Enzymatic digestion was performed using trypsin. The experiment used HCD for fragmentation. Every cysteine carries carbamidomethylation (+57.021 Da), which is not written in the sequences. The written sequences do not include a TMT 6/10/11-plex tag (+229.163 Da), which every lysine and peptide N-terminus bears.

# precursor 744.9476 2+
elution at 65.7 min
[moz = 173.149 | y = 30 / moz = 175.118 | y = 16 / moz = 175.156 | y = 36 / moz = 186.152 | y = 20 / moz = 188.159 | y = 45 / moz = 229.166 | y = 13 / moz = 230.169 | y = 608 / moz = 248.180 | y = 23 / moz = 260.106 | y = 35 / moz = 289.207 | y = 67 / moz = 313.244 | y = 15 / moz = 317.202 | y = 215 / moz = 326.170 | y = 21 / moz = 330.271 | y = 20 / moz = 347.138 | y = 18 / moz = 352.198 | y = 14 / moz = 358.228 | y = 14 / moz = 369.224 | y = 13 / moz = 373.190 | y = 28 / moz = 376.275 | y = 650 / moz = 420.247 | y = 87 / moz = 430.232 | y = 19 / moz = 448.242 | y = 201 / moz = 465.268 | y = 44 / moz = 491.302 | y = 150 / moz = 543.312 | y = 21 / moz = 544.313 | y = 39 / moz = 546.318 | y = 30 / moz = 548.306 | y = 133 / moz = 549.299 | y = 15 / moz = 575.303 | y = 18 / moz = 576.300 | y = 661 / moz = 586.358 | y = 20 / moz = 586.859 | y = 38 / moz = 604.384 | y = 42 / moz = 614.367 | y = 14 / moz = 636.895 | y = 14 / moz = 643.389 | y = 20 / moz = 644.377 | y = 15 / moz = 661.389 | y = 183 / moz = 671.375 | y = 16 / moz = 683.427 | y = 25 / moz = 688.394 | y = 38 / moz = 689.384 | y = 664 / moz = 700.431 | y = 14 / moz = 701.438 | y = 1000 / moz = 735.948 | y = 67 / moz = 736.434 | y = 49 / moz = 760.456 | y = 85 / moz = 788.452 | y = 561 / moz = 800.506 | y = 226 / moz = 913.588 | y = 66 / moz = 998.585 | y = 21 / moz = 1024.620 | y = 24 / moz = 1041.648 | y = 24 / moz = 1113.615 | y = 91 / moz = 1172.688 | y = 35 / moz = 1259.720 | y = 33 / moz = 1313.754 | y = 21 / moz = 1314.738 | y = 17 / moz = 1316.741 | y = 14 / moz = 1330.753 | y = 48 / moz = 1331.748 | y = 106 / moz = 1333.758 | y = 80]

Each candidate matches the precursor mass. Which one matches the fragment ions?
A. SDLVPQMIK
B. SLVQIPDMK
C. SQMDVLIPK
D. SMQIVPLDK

SMQIVPLDK, candidate D. Looking at matched b and y ions, we get 6 for A, 5 for B, 7 for C and 15 for D.

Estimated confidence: very strong
Peak identities: y(4) (701.438) | b(4) (689.384) | b(3) (576.300) | y(1) (376.275) | tag ion (230.169) | b(5) (788.452) | y(5) (800.506) | b(1) (317.202) | b(2) (448.242) | a(4) (661.389) | y(2) (491.302) | a(3) (548.306) | b(8) (1113.615) | a(2) (420.247) | a(5) (760.456) | a(1) (289.207) | y(6) (913.588) | precursor-NH3 2+ (736.434) | y(3) (604.384) | y(8) (1172.688) | int MQ (260.106) | int MQI (373.190) | y(4)-H2O (683.427) | y(7)-NH3 (1024.620) | y(7) (1041.648) | b(7) (998.585) | int PLD (326.170) | b(2)-H2O (430.232) | b(4)-H2O (671.375)